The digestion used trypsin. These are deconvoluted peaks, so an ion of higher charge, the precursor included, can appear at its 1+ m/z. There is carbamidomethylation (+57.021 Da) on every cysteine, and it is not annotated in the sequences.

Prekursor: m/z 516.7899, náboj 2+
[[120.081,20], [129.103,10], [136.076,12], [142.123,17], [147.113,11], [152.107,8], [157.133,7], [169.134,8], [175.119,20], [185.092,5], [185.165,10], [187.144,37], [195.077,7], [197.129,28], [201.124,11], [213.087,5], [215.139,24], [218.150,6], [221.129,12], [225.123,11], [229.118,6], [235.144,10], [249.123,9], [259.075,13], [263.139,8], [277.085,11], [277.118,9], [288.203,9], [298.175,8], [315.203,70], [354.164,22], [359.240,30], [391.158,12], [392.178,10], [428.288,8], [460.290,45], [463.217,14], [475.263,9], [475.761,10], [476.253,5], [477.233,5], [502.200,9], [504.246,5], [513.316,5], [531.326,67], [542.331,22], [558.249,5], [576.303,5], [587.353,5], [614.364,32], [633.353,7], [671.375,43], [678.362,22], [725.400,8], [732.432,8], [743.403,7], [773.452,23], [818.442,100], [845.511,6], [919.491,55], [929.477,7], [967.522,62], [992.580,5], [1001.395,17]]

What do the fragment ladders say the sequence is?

The precursor m/z of 516.7899 at charge 2+ translates to a neutral mass of 1031.565 Da.

Reading the y ions from the C-terminus, with water plus a proton (19.018) as the start:
y1 147.113: +128.095 = K
y2 218.150: +71.037 = A
y3 315.203: +97.053 = P
y4 428.288: +113.085 = L/I
y5 542.331: +114.043 = N
y6 671.375: +129.044 = E
y7 818.442: +147.067 = F
y8 919.491: +101.049 = T
From the final y ion to the whole peptide (MH+): 113.08 = L/I

The sequence assigned to this spectrum is LTFENLPAK, and its computed mass is 1031.565 Da. The steps do not tell L from I, so the letters chosen there are not shown by the ladders.

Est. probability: 99%
Peak labels: 818.442 y7, 315.203 y3, 919.491 y8, 671.375 y6, 187.144 a2, 197.129 b2-H2O, 215.139 b2, 542.331 y5, 120.081 F immonium, 147.113 y1, 201.124 y2-NH3, 129.103 y1-H2O, 298.175 y3-NH3, 428.288 y4, 218.150 y2, 504.246 int(FENL)